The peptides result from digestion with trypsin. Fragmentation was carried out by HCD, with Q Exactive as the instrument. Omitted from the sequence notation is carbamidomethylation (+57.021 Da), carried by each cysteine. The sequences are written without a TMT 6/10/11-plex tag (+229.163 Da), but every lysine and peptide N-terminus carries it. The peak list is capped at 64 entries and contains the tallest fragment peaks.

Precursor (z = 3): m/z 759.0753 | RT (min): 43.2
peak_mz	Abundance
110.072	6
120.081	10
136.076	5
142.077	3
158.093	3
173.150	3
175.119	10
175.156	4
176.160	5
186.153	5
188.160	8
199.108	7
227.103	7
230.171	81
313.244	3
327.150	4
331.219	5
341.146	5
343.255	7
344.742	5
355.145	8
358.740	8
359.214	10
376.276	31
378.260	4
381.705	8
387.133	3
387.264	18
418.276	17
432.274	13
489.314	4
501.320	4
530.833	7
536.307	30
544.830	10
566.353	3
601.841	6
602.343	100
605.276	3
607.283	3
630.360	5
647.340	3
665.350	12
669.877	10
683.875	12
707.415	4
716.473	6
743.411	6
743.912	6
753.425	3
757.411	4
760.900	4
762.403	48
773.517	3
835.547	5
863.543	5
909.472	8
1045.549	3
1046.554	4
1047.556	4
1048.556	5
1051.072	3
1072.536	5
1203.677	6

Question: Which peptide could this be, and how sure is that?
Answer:
* EKFPQDYFPECK - 99%

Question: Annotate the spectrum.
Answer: 120.081 -> Imm-F | 136.076 -> Imm-Y | 199.108 -> int PE-CO | 227.103 -> int PE | 230.171 -> cleaved tag | 331.219 -> a1 | 341.146 -> int PQD | 358.740 -> b2^2 | 359.214 -> b1 | 376.276 -> y1 | 381.705 -> y4^2 | 387.133 -> int PEC | 432.274 -> b3^2 | 536.307 -> y2 | 544.830 -> b5^2 | 602.343 -> b6^2 | 647.340 -> y3-H2O | 665.350 -> y3 | 683.875 -> b7^2 | 716.473 -> b2 | 757.411 -> b8^2 | 762.403 -> y4 | 835.547 -> a3 | 863.543 -> b3 | 909.472 -> y5 | 1072.536 -> y6 | 1203.677 -> b6

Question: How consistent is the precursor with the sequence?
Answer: Against the calculated m/z of 759.0727, the error is +3.4 ppm.

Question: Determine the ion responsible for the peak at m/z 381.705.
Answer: The identity of the m/z 381.705 peak is y4^2: the last 4 residues (PECK), charge 2+.